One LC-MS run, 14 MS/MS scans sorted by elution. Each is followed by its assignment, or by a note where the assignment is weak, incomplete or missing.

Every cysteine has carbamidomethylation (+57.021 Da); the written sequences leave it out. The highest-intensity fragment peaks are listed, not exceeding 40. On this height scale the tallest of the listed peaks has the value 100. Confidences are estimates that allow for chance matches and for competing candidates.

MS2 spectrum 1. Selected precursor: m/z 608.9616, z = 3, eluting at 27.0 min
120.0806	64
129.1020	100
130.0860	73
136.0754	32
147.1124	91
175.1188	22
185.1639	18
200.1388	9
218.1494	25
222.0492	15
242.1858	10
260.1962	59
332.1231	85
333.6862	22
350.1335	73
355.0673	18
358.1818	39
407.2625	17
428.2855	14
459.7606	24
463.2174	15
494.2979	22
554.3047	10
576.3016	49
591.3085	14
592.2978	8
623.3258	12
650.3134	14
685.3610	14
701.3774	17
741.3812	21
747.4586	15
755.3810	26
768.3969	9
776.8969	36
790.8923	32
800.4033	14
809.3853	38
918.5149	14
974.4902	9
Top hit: not identified

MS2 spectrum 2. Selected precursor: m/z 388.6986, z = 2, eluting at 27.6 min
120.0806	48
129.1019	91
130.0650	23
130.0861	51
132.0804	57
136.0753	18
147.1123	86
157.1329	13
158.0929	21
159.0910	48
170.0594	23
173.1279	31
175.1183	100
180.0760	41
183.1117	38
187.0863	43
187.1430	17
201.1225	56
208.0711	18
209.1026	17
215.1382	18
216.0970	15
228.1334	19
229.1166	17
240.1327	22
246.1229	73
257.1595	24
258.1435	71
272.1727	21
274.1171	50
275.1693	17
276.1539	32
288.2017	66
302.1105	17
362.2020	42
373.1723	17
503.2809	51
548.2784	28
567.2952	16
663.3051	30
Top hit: LDSGTQR (confidence 0.55)
Ions assigned: 158.0929 [y1-NH3]; 175.1183 [y1]; 201.1225 [a2]; 229.1166 [b2]; 373.1723 [b4]; 548.2784 [y5]; 663.3051 [y6]

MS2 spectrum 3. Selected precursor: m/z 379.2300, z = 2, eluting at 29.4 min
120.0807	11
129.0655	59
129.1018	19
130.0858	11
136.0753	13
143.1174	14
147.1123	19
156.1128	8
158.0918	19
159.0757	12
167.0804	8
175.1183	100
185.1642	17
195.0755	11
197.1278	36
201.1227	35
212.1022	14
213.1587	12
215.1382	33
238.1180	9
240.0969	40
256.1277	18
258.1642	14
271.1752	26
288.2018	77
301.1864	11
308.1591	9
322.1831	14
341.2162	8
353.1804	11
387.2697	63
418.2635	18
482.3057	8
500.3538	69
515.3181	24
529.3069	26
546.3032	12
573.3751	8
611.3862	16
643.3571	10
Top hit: [+42.0106]-AAATLLR (confidence 0.60)
Ions assigned: 158.0918 [y1-NH3]; 167.0804 [b2-H2O]; 175.1183 [y1]; 238.1180 [b3-H2O]; 256.1277 [b3]; 271.1752 [y2-NH3]; 288.2018 [y2]; 573.3751 [y5]

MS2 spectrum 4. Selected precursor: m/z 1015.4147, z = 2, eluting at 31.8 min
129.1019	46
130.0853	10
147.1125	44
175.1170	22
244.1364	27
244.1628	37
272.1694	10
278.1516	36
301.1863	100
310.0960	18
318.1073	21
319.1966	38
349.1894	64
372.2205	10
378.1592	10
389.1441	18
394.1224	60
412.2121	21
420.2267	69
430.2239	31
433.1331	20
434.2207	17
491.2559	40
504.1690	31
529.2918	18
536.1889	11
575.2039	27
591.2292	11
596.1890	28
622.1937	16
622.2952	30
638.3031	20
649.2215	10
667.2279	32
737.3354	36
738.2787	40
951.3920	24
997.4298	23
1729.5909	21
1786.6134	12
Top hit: unknown

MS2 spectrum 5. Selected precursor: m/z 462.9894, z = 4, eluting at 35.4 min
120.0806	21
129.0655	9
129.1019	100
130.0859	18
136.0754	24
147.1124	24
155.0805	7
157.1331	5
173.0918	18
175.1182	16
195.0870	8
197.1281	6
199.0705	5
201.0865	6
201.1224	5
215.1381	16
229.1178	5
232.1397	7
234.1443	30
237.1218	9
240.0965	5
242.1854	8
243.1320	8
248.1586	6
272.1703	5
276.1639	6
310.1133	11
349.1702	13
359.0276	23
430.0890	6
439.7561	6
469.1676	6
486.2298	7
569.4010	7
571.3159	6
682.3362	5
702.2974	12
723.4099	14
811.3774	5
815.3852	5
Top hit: no confident match

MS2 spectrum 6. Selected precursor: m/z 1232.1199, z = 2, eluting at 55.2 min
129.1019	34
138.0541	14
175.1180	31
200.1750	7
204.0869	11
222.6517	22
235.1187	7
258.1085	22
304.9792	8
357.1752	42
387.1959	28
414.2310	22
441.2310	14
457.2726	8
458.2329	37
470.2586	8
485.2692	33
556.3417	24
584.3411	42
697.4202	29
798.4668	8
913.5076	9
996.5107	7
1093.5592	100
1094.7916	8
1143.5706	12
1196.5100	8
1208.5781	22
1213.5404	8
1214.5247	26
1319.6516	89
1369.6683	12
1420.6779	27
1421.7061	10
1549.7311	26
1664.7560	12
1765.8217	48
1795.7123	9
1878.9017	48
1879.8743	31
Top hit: not identified

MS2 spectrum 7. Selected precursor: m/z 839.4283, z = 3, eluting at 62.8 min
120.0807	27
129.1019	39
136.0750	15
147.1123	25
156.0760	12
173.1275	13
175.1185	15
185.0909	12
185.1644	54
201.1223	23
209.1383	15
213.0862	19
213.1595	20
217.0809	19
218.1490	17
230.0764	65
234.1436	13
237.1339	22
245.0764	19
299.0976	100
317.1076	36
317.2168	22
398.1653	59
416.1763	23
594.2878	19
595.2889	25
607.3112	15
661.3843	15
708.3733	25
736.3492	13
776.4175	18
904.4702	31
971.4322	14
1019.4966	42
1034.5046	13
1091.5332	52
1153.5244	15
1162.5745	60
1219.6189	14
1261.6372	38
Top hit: no confident match

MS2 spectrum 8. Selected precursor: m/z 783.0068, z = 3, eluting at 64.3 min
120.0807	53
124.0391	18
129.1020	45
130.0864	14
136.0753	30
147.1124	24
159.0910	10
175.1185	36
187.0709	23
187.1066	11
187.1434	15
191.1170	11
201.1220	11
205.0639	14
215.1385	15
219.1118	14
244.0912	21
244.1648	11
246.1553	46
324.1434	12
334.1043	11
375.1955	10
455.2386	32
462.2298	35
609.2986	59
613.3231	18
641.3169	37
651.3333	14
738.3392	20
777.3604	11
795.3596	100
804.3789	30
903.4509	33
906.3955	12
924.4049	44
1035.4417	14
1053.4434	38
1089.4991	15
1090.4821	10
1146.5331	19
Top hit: none found

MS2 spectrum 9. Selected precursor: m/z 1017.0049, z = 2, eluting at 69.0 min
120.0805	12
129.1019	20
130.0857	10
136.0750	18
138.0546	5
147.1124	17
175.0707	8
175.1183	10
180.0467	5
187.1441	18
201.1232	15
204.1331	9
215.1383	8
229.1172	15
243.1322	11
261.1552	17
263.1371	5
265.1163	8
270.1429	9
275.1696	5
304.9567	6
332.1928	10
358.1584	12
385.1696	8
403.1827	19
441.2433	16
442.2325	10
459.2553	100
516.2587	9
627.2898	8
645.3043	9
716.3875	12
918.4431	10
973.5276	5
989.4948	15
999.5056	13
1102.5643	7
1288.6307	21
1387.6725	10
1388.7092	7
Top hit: not identified

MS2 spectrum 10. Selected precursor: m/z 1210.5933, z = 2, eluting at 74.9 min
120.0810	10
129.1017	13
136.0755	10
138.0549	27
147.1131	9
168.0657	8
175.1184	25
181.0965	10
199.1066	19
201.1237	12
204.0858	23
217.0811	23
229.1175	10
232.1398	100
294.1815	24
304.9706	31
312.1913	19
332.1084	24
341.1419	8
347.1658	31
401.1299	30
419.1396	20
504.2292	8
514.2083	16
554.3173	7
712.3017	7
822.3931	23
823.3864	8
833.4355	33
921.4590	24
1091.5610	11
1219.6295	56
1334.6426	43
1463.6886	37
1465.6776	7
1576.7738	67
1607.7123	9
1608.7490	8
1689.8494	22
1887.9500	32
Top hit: no peptide assigned

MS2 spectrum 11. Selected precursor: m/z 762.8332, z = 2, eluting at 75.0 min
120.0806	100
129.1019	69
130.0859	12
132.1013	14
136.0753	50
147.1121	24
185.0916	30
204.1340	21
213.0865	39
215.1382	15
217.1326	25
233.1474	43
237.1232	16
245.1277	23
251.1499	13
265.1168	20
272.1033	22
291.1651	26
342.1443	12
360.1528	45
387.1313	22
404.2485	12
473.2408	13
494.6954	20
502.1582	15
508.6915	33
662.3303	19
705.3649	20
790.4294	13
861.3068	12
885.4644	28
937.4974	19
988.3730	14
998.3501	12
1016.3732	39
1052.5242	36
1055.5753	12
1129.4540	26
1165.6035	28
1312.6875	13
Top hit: unidentified
A peptide near this m/z would explain some peaks: DPFLDFKEELSGK [z=2] - 147.1121 [y1]; 204.1340 [y2]; 213.0865 [b2]; 291.1651 [y3]; 360.1528 [b3]; 404.2485 [y4]; 473.2408 [b4]; 790.4294 [y7]; 937.4974 [y8]; 1052.5242 [y9]; 1165.6035 [y10]

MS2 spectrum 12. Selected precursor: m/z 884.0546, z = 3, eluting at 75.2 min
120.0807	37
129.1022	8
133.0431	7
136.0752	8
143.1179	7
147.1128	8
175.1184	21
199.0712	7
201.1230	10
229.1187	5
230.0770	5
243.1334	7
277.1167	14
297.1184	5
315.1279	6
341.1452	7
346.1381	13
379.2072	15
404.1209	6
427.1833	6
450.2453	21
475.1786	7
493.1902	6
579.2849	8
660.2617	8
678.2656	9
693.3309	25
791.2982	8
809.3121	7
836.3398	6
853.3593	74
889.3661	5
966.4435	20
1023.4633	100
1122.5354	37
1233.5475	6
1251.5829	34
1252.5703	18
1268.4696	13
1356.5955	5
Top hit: no reliable match

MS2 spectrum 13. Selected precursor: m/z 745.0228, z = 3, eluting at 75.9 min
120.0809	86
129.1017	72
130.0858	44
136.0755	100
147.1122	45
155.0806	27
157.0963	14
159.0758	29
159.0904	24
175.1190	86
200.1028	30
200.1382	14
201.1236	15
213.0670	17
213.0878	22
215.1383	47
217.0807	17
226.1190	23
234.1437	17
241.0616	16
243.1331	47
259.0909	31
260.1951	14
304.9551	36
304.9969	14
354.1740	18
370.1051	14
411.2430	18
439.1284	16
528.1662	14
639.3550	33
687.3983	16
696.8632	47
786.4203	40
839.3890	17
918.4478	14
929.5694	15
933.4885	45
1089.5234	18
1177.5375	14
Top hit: no reliable match

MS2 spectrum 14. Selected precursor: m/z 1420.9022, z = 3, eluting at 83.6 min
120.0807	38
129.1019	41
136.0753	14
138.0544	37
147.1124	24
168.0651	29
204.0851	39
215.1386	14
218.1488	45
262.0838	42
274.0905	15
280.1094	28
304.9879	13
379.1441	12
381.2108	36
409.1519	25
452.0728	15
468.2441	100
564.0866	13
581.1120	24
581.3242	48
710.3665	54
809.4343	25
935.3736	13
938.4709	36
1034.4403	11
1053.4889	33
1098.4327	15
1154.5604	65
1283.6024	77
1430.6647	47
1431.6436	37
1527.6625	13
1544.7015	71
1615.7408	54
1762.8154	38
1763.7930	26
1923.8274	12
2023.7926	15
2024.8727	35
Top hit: unidentified

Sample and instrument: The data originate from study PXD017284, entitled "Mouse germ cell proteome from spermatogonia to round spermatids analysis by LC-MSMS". Species sampled: Mus musculus. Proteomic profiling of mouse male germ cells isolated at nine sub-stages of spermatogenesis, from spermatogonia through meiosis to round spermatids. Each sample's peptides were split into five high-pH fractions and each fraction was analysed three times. Experimental condition: material: male germ cells; fraction: fraction 1. Digestion was done with trypsin. Fragmentation by HCD; spectra measured on Q Exactive HF.